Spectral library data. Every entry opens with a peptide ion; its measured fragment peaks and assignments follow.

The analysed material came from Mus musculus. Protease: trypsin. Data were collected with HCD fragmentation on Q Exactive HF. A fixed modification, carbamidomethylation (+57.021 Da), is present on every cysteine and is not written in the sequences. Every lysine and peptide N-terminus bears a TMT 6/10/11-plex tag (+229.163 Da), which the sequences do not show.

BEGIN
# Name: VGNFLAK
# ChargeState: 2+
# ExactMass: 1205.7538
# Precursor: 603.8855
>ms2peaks
120.0810: 8% = F immonium
125.4343: 1%
134.9935: 1%
136.0759: 2%
158.0925: 2%
172.0719: 4%
173.1496: 7%
175.1193: 4%
175.1565: 1%
176.1599: 2%
186.1532: 6%
188.1599: 6%
230.1705: 100% = cleaved tag
230.1766: 9%
233.1651: 1%
234.1234: 1%
243.1340: 1%
248.1809: 33%
248.1873: 3%
293.1943: 1%
301.2434: 19% = a1
301.4264: 12%
319.1402: 4% = internal-GNF
323.9088: 1%
329.2385: 10% = b1
343.2547: 1%
344.2126: 1%
373.1880: 1%
376.2752: 20% = y1
382.1668: 1%
386.2597: 9% = b2
387.2027: 1%
436.7876: 2%
443.4515: 1%
447.3128: 17% = y2
472.3084: 5% = a3
500.3028: 18% = b3
514.7651: 7%
532.7755: 2%
560.3975: 8% = y3
561.2716: 1%
576.2831: 1%
619.3770: 19% = a4
647.3719: 15% = b4
697.0976: 1%
707.4653: 4% = y4
725.3030: 1%
725.3337: 1%
732.4609: 6% = a5
760.4572: 13% = b5
787.4559: 1%
831.4969: 6% = b6
832.4819: 1%
878.5310: 12% = y6
977.6002: 2%
1035.6169: 1%
1048.6381: 9%
1049.6344: 11%
1052.6440: 9%
1147.5032: 1%
END
Reliability: 99%

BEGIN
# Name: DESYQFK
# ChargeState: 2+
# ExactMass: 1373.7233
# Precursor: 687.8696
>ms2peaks
120.0811: 4% = F immonium
134.9934: 2%
136.0759: 12% = Y immonium
158.1362: 1%
173.1497: 7%
175.1192: 4%
175.1566: 2%
176.1597: 8%
186.1532: 8%
188.1598: 10%
210.0257: 2%
218.1499: 2%
223.1080: 2%
230.1705: 100% = cleaved tag
230.1766: 7%
247.1970: 4%
248.1809: 36%
248.1873: 3%
273.2124: 16%
288.2032: 2%
292.1295: 4% = internal-YQ
301.4230: 14%
301.4337: 3%
313.2435: 1%
331.2546: 2%
343.2544: 2%
345.1969: 33% = b1
350.1947: 6%
365.2183: 2%
368.2286: 1%
376.2757: 32% = y1
382.1665: 7%
416.3071: 2%
446.2448: 21% = a2
474.2399: 27% = b2
476.2505: 2%
523.3447: 30% = y2
533.2776: 11% = a3
543.2617: 5% = b3-H2O
561.2723: 33% = b3
634.3762: 6% = y3-NH3
651.4031: 13% = y3
678.3295: 2%
696.3411: 20% = a4
706.3248: 6% = b4-H2O
724.3360: 24% = b4
726.3687: 2%
726.4065: 4%
741.3633: 10%
766.7529: 2%
814.4673: 8% = y4
824.4006: 13% = a5
852.3943: 27% = b5
901.4983: 8% = y5
971.4682: 4% = a6
999.4622: 7% = b6
1017.4724: 2%
1030.5406: 6% = y6
1145.5667: 4%
1199.5782: 2%
1216.6130: 9%
1217.6052: 12%
1219.6163: 11%
1220.6143: 11%
END
Reliability: 99%

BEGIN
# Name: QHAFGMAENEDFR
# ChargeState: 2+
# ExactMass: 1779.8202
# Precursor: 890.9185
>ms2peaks
120.0811: 17% = F immonium
155.1260: 2%
158.0926: 11% = y1-NH3
158.1363: 3%
173.1498: 5%
175.1192: 26% = y1
175.1565: 4%
176.1599: 5%
176.1663: 2%
181.1085: 7% = internal-HA-CO
186.1530: 3%
188.1599: 7%
190.0977: 10%
201.0872: 4% = internal-AE
209.1035: 9% = internal-HA
226.0827: 4% = internal-EN-H2O
230.1706: 47% = cleaved tag
230.1767: 6%
235.1079: 3%
244.0929: 5% = internal-EN
247.1968: 7%
248.1480: 2%
248.1809: 6%
276.1346: 4% = internal-AFG
283.6667: 2%
287.1502: 3%
301.4294: 4%
305.1610: 12% = y2-NH3
322.1875: 100% = y2
330.2334: 24% = a1
332.1715: 2%
336.1383: 3% = internal-FGM
338.1612: 6%
356.1722: 2% = internal-HAF
358.2285: 39% = b1
359.1196: 4% = internal-NED
376.2762: 2%
385.7114: 4%
408.1987: 2%
413.1934: 3% = internal-HAFG
420.1877: 3% = y3-NH3
437.2147: 6% = y3
467.2931: 12% = a2
495.2881: 28% = b2
538.3306: 6% = a3
544.2335: 2%
566.3254: 17% = b3
615.2708: 3%
663.2733: 3% = y5-NH3
680.3000: 8% = y5
685.3979: 4% = a4
713.3935: 4% = b4
770.4156: 8% = b5
873.4615: 4% = a6
880.3800: 3% = y7
901.4557: 5% = b6
972.4930: 3% = b7
1011.4199: 2% = y8
1068.4434: 6% = y9
1215.5104: 7% = y10
1286.5466: 8% = y11
1423.6041: 4% = y12
1623.7067: 4%
1625.7069: 4%
END
Reliability: 99%